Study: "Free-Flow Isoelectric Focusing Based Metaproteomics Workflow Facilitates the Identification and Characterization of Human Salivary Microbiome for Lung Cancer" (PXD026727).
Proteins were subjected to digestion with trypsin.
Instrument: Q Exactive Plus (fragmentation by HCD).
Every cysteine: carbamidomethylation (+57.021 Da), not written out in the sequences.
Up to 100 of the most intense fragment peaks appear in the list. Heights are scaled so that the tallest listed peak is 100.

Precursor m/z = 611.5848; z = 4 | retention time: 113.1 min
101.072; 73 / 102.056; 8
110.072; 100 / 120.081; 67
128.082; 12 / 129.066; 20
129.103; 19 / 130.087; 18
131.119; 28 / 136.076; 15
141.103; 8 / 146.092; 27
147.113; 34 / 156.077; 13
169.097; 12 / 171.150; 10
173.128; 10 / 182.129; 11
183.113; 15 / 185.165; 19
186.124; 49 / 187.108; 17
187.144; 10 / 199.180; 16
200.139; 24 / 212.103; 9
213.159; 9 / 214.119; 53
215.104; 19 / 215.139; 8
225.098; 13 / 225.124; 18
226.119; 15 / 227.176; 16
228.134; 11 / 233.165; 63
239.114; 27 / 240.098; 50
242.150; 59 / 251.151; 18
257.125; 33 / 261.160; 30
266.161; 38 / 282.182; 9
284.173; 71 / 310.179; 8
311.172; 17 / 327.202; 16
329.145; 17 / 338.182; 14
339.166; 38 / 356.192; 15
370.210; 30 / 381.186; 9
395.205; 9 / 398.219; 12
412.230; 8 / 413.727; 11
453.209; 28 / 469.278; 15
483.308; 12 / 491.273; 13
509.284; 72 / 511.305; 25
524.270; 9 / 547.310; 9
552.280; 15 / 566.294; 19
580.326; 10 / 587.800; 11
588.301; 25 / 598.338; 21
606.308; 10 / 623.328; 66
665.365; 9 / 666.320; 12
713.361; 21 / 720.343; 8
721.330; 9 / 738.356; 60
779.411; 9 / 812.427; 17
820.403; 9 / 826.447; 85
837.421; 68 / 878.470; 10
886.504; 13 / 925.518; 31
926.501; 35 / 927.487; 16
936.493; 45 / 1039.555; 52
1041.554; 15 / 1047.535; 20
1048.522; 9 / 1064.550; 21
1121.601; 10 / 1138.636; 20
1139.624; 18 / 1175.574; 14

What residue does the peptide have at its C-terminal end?
The residue is lysine (K).

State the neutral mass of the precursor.
Take the m/z, subtract 1.00728, multiply what remains by 4, and you get 2442.310 Da.

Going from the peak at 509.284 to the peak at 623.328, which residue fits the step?
The distance between the peaks is 114.044, which fits the residue mass of asparagine (N), 114.043.

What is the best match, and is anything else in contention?
IFIHSLDVNVIQQVVDNPQHK - 99%

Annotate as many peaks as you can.
101.07 = imm Q; 110.07 = imm H; 120.08 = imm F; 129.10 = y1-H2O; 130.09 = y1-NH3; 147.11 = y1; 185.17 = internal-VI-CO; 186.12 = internal-VN-CO; 187.11 = internal-DV-CO; 200.14 = internal-QV-CO; 212.10 = internal-NP; 213.16 = internal-VI; 214.12 = internal-VN; 215.10 = internal-DV; 225.10 = internal-HS; 226.12 = internal-PQ; 228.13 = internal-QV; 233.17 = a2; 242.15 = internal-IQ; 251.15 = internal-IH; 257.13 = internal-QQ; 261.16 = b2; 266.16 = y2-H2O; 284.17 = y2; 327.20 = internal-NVI; 329.15 = internal-DVN; 338.18 = internal-IHS; 356.19 = internal-QQV; 370.21 = internal-IQQ; 395.21 = y3-NH3; 398.22 = internal-FIH; 412.23 = y3; 413.73 = b7^2; 453.21 = internal-HSLD; 469.28 = internal-VIQQ; 483.31 = a4; 491.27 = y4-H2O; 509.28 = y4; 511.31 = b4; 524.27 = y9-NH3^2; 580.33 = b5-H2O; 587.80 = y10-H2O^2; 588.30 = y10-NH3^2; 598.34 = b5; 606.31 = y5-NH3; 623.33 = y5; 720.34 = y6-H2O; 721.33 = y6-NH3; 738.36 = y6; 820.40 = y7-NH3; 826.45 = b7; 837.42 = y7; 925.52 = b8; 936.49 = y8; 1039.56 = b9; 1047.54 = y9-NH3; 1048.52 = y9-NH3+i; 1064.55 = y9; 1121.60 = b10-NH3; 1138.64 = b10; 1139.62 = b10+i; 1175.57 = y10-NH3

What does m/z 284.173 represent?
Identity of m/z 284.173: y2 - the last 2 residues (HK), charge 1+.

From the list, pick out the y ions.
y1, y2, y3, y4, y5, y6, y7, y8 and y9.